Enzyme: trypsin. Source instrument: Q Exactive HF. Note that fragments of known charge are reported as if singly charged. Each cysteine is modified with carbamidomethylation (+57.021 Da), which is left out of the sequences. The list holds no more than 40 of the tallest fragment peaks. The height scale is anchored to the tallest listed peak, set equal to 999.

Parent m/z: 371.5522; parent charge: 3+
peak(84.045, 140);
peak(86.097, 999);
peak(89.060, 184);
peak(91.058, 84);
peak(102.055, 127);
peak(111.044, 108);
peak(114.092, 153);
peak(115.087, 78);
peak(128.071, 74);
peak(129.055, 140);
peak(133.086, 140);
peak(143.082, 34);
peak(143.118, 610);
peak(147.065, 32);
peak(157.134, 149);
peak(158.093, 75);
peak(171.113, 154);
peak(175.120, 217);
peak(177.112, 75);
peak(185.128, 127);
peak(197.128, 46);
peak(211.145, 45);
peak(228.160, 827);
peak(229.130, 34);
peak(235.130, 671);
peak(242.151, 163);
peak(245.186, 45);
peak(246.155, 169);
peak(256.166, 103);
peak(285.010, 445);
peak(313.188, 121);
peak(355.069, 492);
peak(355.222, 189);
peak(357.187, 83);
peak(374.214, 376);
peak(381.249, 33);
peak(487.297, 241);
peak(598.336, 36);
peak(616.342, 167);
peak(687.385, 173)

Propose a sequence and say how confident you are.
GLAALAEIQAR (very strong)

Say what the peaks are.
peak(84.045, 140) imm E-H2O;
peak(86.097, 999) imm L/I;
peak(89.060, 184) n/a;
peak(91.058, 84) n/a;
peak(102.055, 127) imm E;
peak(111.044, 108) n/a;
peak(114.092, 153) n/a;
peak(115.087, 78) int. AA-CO;
peak(128.071, 74) n/a;
peak(129.055, 140) n/a;
peak(133.086, 140) n/a;
peak(143.082, 34) int. AA;
peak(143.118, 610) a2;
peak(147.065, 32) n/a;
peak(157.134, 149) int. LA-CO;
peak(158.093, 75) y1-NH3;
peak(171.113, 154) b2;
peak(175.120, 217) y1;
peak(177.112, 75) n/a;
peak(185.128, 127) int. LA;
peak(197.128, 46) n/a;
peak(211.145, 45) n/a;
peak(228.160, 827) n/a;
peak(229.130, 34) y2-NH3;
peak(235.130, 671) n/a;
peak(242.151, 163) b3;
peak(245.186, 45) n/a;
peak(246.155, 169) y2;
peak(256.166, 103) int. LAA;
peak(285.010, 445) n/a;
peak(313.188, 121) b4;
peak(355.069, 492) n/a;
peak(355.222, 189) n/a;
peak(357.187, 83) y3-NH3;
peak(374.214, 376) y3;
peak(381.249, 33) n/a;
peak(487.297, 241) y4;
peak(598.336, 36) y5-H2O;
peak(616.342, 167) y5;
peak(687.385, 173) y6

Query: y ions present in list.
y1, y2, y3, y4, y5 and y6.

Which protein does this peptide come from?
Short chain dehydrogenase (BJF96_g10302, A0AA45AH17), residues 44 to 54.

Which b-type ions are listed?
b2, b3 and b4.